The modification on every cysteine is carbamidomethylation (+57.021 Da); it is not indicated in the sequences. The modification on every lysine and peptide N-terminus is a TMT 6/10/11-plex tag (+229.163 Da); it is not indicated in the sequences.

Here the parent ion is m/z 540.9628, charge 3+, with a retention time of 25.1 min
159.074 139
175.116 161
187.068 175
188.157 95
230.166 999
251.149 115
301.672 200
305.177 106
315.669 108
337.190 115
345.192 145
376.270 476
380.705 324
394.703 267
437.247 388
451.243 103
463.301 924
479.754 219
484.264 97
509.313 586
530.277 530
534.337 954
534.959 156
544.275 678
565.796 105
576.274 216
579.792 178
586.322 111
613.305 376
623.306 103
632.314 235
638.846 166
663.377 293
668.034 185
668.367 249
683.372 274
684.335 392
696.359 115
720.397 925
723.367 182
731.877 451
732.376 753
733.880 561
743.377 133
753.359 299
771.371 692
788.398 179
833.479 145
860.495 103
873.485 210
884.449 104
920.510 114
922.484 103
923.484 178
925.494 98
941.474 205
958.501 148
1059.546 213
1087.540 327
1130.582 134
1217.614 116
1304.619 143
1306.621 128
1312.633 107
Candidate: N[Deamidated]REASLGEASK
Conf.: 99%
Next best: none
Mods: deamidation on N1 | Molecular formula: C62[13C]8H119N17[15N]2O24 | Calculated mass: 1619.8884 Da | Share of listed intensity explained: 57% | Bond coverage: 10 of 10 | Protein match: Spectrin beta chain, non-erythrocytic 1 (Sptbn1, Q62261) | Location: 1053-1063 | Protein's organism: Mus musculus | Measured neutral mass: 1619.867 Da
Annotation: y1 +K at 376.270 | y2 +S at 463.301 | y3 +A at 534.337 | y4 +E at 663.377 | y5 +G at 720.397 | y6 +L at 833.479 | y7 +S at 920.510 | y10 2+ +REA at 638.846 | b1 +N[Deamidated] at 345.192 | b2 2+ +R at 251.149 | b3 2+ +E at 315.669 | b5 +AS at 788.398 | b5 2+ at 394.703 | b6 2+ +L at 451.243 | b7 +G at 958.501 | b7 2+ at 479.754 | b8 +E at 1087.540 | b8 2+ at 544.275 | b9 2+ +A at 579.792 | b10 2+ +S at 623.306 | b2-NH3 at 484.264 | b3-NH3 at 613.305 | b4-NH3 at 684.335 | b5-NH3 at 771.371 | b6-NH3 at 884.449 | b7-NH3 at 941.474 | a8 at 1059.546 | prec-H2O 3+ at 534.959 | internal AS at 159.074 | internal GE at 187.068 | intact tag at 230.166

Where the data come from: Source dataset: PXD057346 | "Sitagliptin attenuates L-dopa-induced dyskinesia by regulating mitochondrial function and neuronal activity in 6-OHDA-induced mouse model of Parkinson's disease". The sample comes from Mus musculus. Experimental condition: run type: fraction series; material: striatum; mixed conditions: vehicle + L-dopa and sitagliptin + L-dopa; fraction: fraction 01. Enzyme used for proteolysis: trypsin. Which instrument and fragmentation? Orbitrap Exploris 240 and HCD.